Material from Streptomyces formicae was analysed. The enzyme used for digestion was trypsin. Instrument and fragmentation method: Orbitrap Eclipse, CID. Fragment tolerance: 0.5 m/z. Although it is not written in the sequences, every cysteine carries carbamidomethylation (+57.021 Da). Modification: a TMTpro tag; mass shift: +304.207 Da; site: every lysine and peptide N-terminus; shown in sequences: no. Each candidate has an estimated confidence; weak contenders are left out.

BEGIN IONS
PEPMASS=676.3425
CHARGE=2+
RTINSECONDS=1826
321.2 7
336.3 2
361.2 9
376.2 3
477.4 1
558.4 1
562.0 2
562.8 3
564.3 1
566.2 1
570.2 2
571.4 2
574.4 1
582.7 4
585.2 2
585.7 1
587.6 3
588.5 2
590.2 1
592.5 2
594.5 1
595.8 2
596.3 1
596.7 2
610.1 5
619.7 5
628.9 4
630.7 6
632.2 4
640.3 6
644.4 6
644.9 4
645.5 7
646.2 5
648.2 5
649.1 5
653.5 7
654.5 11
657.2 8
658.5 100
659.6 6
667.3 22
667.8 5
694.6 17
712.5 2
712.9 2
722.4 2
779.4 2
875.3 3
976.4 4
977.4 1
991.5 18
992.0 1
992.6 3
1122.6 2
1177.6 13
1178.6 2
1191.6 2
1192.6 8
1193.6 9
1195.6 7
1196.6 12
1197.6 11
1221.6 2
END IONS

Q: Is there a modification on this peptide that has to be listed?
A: No, none to report.

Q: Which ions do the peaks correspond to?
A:
y3: 361.2
b1: 376.2
parent-H2O^2+: 667.3
y9: 875.3
y10: 976.4
y10 isotope: 977.4
b8: 991.5
b10: 1177.6
b10 isotope: 1178.6

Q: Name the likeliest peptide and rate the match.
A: ATSTGGPDADR
Estimated probability: 99%

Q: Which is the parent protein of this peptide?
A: Putative drug exporters of the RND superfamily (KY5_3366c, A0A291QAA9), residues 731 to 741.

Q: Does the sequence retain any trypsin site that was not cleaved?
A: No.

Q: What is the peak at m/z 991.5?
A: That peak, m/z 991.5, is b8: the first 8 residues (ATSTGGPD), charge 1+.